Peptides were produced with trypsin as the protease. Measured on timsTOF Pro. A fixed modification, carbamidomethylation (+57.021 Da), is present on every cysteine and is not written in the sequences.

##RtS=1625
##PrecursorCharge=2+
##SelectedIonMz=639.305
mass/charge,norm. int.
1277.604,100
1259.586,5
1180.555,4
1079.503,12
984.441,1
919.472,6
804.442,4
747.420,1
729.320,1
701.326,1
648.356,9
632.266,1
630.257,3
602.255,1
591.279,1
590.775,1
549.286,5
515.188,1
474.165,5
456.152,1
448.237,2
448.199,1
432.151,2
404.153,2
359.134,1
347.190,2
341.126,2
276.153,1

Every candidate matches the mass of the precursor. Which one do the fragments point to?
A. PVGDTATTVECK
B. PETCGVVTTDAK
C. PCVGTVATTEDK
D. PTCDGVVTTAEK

Best fit: D

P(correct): 99%
Marked peaks:
276.153  y2
341.126  b3-H2O
347.190  y3
359.134  b3
432.151  CDGV internal
448.237  y4
456.152  b4-H2O
474.165  b4
549.286  y5
590.775  y11^2+
591.279  y11^2+ isotope
602.255  a6
630.257  b6
648.356  y6
701.326  a7
729.320  b7
747.420  y7
804.442  y8
919.472  y9
984.441  b10-H2O
1079.503  y10
1180.555  y11
1277.604  parent